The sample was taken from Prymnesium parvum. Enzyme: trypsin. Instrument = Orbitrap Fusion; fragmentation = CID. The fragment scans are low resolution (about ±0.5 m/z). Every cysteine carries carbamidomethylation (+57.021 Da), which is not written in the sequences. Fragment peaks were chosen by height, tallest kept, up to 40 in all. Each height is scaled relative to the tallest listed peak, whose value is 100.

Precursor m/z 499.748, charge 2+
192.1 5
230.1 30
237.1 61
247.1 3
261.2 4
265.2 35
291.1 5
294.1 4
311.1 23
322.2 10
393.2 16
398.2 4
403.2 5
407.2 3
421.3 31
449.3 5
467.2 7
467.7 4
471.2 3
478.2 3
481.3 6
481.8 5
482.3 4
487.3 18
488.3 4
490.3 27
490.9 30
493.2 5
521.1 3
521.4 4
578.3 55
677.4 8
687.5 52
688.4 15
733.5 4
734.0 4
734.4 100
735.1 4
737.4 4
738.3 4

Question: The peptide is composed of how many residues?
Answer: Length: 9 residues.

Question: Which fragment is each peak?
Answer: 734.4 y7; 237.1 a2; 578.3 y5; 265.2 b2; 421.3 b4; 490.9 prec-H2O^2; 393.2 a4; 322.2 b3; 677.4 y6; 403.2 b4-H2O; 449.3 y8^2; 521.4 y4; 294.1 a3; 738.3 b7; 261.2 y2; 478.2 b5; 407.2 y3-NH3; 247.1 b2-H2O

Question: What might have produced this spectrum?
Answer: TYGVGPYNK
Estimated probability: 99%
Alternatives: nothing close